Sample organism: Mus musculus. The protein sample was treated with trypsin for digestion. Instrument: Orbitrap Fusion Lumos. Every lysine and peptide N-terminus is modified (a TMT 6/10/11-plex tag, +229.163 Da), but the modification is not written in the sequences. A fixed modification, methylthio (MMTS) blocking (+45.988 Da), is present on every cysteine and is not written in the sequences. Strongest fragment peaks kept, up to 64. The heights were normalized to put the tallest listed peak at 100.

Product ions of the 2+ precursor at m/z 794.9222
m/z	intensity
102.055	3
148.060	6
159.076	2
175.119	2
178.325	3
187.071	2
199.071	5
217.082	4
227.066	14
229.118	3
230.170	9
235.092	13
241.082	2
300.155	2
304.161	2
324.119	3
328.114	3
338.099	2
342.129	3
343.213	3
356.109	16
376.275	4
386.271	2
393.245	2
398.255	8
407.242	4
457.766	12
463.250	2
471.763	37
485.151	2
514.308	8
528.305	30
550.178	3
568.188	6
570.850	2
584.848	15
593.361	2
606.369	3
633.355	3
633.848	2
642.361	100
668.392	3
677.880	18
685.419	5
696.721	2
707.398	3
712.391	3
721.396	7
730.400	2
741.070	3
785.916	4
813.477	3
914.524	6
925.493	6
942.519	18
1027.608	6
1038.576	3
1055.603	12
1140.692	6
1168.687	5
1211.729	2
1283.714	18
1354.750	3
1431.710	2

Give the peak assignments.
148.06 → y1 +E
235.09 → y2 +S
386.27 → b1 +R
685.42 → b4 +VAE
813.48 → b5 +Q
942.52 → b6 +E
471.76 → b6²⁺
1055.60 → b7 +L
528.31 → b7²⁺
1168.69 → b8 +L
584.85 → b8²⁺
1283.71 → b9 +D
642.36 → b9²⁺
1354.75 → b10 +A
677.88 → b10²⁺
721.40 → b11²⁺ +S
217.08 → y2-H2O
668.39 → b4-NH3
925.49 → b6-NH3
463.25 → b6-NH3²⁺
1038.58 → b7-NH3
633.36 → b9-H2O²⁺
633.85 → b9-NH3²⁺
712.39 → b11-H2O²⁺
914.52 → a6
1027.61 → a7
1140.69 → a8
785.92 → p-H2O²⁺
159.08 → int AS
187.07 → int DA
229.12 → int LD
300.16 → int VAE
102.06 → Imm-E
230.17 → whole tag

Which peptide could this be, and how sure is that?
* RVAEQELLDASE: 0.99

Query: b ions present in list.
b1, b4, b5, b6, b7, b8, b9, b10 and b11.

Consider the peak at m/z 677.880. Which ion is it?
The identity of the m/z 677.880 peak is b10²⁺: the first 10 residues (RVAEQELLDA), charge 2+.